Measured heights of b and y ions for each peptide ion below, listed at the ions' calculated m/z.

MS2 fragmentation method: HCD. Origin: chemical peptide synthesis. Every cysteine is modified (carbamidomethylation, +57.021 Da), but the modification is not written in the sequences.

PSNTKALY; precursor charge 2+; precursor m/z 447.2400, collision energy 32
796.42 [59] <y7+>
712.40 [18] <b7+>
709.39 [20] <y6+>
599.31 [32] <b6+>
528.28 [25] <b5+>
494.30 [12] <y4+>
400.18 [17] <b4+>
366.20 [7] <y3+>
356.70 [24] <b7++>
300.16 [9] <b6++>
299.14 [15] <b3+>
295.17 [21] <y2+>
185.09 [39] <b2+>
182.08 [100] <y1+>

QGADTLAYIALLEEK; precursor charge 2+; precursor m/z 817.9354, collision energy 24
1506.81 [5] <y14+>
1449.78 [7] <y13+>
1378.75 [18] <y12+>
1263.72 [20] <y11+>
1230.67 [2] <b12+>
1162.67 [32] <y10+>
1117.59 [4] <b11+>
1049.59 [100] <y9+>
1004.50 [4] <b10+>
978.55 [80] <y8+>
933.47 [5] <b9+>
820.38 [7] <b8+>
815.49 [46] <y7+>
702.40 [48] <y6+>
657.32 [13] <b7+>
632.36 [4] <y11++>
631.37 [22] <y5+>
586.28 [14] <b6+>
518.28 [25] <y4+>
473.20 [9] <b5+>
405.20 [21] <y3+>
372.15 [16] <b4+>
276.16 [13] <y2+>
257.12 [21] <b3+>
186.09 [14] <b2+>
147.11 [7] <y1+>

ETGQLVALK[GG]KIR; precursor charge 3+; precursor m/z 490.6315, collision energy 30
1054.71 [4] <y8+>
941.63 [12] <y7+>
842.56 [43] <y6+>
771.52 [17] <y5+>
670.92 [14] <y11++>
658.44 [23] <y4+>
628.33 [2] <b6+>
620.40 [61] <y10++>
591.89 [13] <y9++>
527.86 [99] <y8++>
471.32 [100] <y7++>
421.78 [93] <y6++>
416.30 [16] <y3+>
386.26 [23] <y5++>
329.72 [14] <y4++>
288.20 [11] <y2+>
231.10 [5] <b2+>
175.12 [15] <y1+>

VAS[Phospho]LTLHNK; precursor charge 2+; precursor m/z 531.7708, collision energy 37
892.43 [4] <y7+>
725.43 [14] <y6+>
612.35 [65] <y5+>
511.30 [36] <y4+>
398.21 [100] <y3+>
363.22 [1] <y6++>
338.11 [10] <b3+>
306.68 [8] <y5++>
261.16 [62] <y2+>
171.11 [33] <b2+>
147.11 [17] <y1+>

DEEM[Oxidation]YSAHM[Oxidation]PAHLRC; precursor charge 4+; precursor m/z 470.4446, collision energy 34
900.42 [11] <y7+>
753.38 [100] <y6+>
679.81 [49] <y11++>
656.33 [14] <y5+>
598.28 [72] <y10++>
585.29 [70] <y4+>
554.76 [41] <y9++>
545.57 [3] <y13+++>
521.15 [4] <b4+>
519.24 [78] <y8++>
502.55 [17] <y12+++>
453.54 [43] <y11+++>
450.71 [36] <y7++>
448.23 [70] <y3+>
399.19 [42] <y10+++>
377.19 [54] <y6++>
374.12 [9] <b3+>
370.18 [11] <y9+++>
346.50 [19] <y8+++>
335.15 [20] <y2+>
328.67 [8] <y5++>
293.15 [32] <y4++>
245.08 [78] <b2+>
224.62 [2] <y3++>
179.05 [96] <y1+>

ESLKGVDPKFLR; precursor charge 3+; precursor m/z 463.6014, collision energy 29
729.38 [17] <b7+>
614.35 [1] <b6+>
563.37 [11] <y4+>
530.32 [2] <y9++>
466.27 [2] <y8++>
458.26 [1] <b4+>
435.27 [21] <y3+>
330.71 [100] <y5++>
288.20 [1] <y2+>
282.19 [2] <y4++>
175.12 [2] <y1+>

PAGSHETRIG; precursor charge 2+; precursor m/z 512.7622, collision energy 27
927.46 [37] <y9+>
856.43 [83] <y8+>
799.41 [19] <y7+>
712.37 [34] <y6+>
579.25 [14] <b6+>
575.31 [37] <y5+>
475.25 [33] <b9++>
464.24 [96] <y9++>
446.27 [33] <y4+>
428.72 [100] <y8++>
418.70 [24] <b8++>
356.69 [18] <y6++>
313.15 [18] <b4+>
169.10 [26] <b2+>

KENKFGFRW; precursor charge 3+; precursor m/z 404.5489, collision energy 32
840.45 [5] <y6+>
712.36 [46] <y5+>
565.29 [100] <y4+>
542.27 [4] <y8++>
508.27 [13] <y3+>
500.28 [6] <b4+>
477.75 [3] <y7++>
426.22 [2] <b7++>
420.73 [4] <y6++>
372.19 [6] <b3+>
361.20 [8] <y2+>
356.68 [2] <y5++>
258.14 [2] <b2+>
205.10 [5] <y1+>

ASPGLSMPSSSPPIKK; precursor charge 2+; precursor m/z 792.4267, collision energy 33
1425.78 [2] <y14+>
1328.72 [5] <y13+>
1271.70 [5] <y12+>
1158.62 [31] <y11+>
1071.59 [15] <y10+>
940.55 [100] <y9+>
843.49 [5] <y8+>
756.91 [5] <y15++>
756.46 [3] <y7+>
713.39 [65] <y14++>
664.87 [3] <y13++>
644.31 [5] <b7+>
636.36 [2] <y12++>
582.40 [35] <y5+>
579.81 [2] <y11++>
513.27 [4] <b6+>
485.34 [4] <y4+>
470.78 [5] <y9++>
426.23 [6] <b5+>
313.15 [13] <b4+>
275.21 [9] <y2+>
159.08 [3] <b2+>
147.11 [7] <y1+>

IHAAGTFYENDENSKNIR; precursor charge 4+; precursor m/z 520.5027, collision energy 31
1089.53 [7] <y9+>
975.49 [3] <y8+>
861.43 [11] <b8+>
860.46 [11] <y7+>
764.85 [9] <y12++>
731.42 [17] <y6+>
698.36 [47] <b7+>
691.32 [84] <y11++>
655.97 [20] <y17+++>
617.37 [14] <y5+>
610.29 [62] <y16+++>
609.79 [100] <y10++>
551.29 [47] <b6+>
545.27 [95] <y9++>
530.34 [6] <y4+>
488.25 [25] <y8++>
461.22 [14] <y11+++>
450.25 [8] <b5+>
430.73 [12] <y7++>
402.25 [17] <y3+>
366.21 [6] <y6++>
322.19 [13] <b3+>
288.20 [6] <y2+>
251.15 [14] <b2+>
175.12 [13] <y1+>

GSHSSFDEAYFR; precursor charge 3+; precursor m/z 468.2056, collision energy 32
918.36 [3] <b9+>
847.32 [13] <b8+>
800.36 [9] <y6+>
718.28 [25] <b7+>
685.33 [25] <y5+>
603.25 [8] <b6+>
556.29 [73] <y4+>
485.25 [100] <y3+>
456.18 [7] <b5+>
424.16 [1] <b8++>
369.15 [10] <b4+>
359.64 [4] <b7++>
322.19 [53] <y2+>
302.13 [1] <b6++>
282.12 [12] <b3+>
278.65 [2] <y4++>
243.13 [7] <y3++>
175.12 [28] <y1+>

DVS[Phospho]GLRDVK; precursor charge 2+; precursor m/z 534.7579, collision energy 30
854.41 [10] <y7+>
823.33 [18] <b7+>
687.41 [15] <y6+>
630.39 [2] <y5+>
517.31 [4] <y4+>
427.71 [5] <y7++>
382.10 [3] <b3+>
344.21 [3] <y6++>
246.18 [100] <y2+>
215.10 [7] <b2+>
147.11 [33] <y1+>